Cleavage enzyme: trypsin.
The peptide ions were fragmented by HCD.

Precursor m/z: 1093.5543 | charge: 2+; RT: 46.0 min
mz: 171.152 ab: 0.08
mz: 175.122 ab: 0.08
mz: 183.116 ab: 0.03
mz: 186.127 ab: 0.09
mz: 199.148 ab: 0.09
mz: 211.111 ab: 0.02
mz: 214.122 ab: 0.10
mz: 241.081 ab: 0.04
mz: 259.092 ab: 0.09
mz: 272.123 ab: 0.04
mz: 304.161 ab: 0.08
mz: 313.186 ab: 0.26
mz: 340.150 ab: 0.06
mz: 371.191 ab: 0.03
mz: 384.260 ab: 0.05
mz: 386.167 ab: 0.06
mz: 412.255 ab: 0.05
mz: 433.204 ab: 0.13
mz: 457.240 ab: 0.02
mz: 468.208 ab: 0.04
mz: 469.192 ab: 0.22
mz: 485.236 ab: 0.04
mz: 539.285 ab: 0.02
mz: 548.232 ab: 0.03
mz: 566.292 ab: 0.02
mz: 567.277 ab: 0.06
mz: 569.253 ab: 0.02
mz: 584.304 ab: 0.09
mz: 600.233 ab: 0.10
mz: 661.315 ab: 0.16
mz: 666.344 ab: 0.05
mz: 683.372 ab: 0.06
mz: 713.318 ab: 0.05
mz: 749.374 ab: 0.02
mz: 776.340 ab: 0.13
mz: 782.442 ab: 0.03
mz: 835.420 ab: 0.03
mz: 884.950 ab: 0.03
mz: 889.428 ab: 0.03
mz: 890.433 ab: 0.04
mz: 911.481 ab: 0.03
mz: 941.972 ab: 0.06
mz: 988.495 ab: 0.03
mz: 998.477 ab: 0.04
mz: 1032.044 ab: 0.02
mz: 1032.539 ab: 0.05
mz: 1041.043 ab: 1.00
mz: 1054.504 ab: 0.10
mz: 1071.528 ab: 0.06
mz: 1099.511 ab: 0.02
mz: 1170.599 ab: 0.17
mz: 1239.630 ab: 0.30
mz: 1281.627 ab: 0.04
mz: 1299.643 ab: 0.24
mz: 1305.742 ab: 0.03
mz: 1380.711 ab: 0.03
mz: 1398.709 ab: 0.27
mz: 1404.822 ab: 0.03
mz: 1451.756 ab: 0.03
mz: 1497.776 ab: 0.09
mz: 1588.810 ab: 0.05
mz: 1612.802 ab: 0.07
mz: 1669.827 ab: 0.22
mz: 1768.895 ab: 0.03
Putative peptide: no confident match